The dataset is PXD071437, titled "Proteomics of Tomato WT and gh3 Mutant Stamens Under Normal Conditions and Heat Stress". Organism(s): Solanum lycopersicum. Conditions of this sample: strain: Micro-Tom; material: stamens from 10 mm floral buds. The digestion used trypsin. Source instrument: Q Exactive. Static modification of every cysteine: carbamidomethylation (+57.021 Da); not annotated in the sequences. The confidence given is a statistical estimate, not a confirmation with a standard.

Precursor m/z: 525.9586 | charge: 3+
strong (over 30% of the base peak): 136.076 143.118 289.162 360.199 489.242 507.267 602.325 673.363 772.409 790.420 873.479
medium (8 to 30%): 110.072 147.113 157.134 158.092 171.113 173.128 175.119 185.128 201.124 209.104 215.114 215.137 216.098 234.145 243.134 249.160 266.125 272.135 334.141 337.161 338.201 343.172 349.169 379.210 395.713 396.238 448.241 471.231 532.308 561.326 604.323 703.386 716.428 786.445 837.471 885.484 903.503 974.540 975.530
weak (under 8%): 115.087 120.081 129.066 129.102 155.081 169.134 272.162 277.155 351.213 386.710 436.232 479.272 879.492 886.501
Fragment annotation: 175.12: y1+ +R | 289.16: y3+ +GG | 360.20: y4+ +A | 489.24: y5+ +E | 602.33: y6+ +L | 673.36: y7+ +A | 786.45: y8+ +I | 873.48: y9+ +S | 171.11: b2+ +AV | 379.21: b4+ +AH | 507.27: b5+ +Q | 604.32: b6+ +P | 703.39: b7+ +V | 790.42: b8+ +S | 395.71: b8++ | 903.50: b9+ +I | 974.54: b10+ +A | 158.09: y1-NH3+ | 215.11: y2-NH3+ | 272.14: y3-NH3+ | 343.17: y4-NH3+ | 471.23: y5-H2O+ | 772.41: b8-H2O+ | 386.71: b8-H2O++ | 143.12: a2+ | 351.21: a4+ | 479.27: a5+ | 129.07: AG internal | 157.13: IA-CO internal | 173.13: SI-CO internal | 185.13: IA internal | 201.12: SI internal | 209.10: AH internal | 215.14: LE-CO internal | 243.13: LE internal | 266.13: HQ internal | 272.16: SIA internal | 337.16: AHQ internal | 436.23: VAHQ internal | 110.07: imm. H
Rank 1: AVAHQPVSIALEAGGR - secure, 99%
Precursor mass error: +0.7 ppm | Backbone bonds with an ion: 12 of 15 | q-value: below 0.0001 | Observed mass: 1574.854 Da | Stretches of unproven order: A1-V2, A3-H4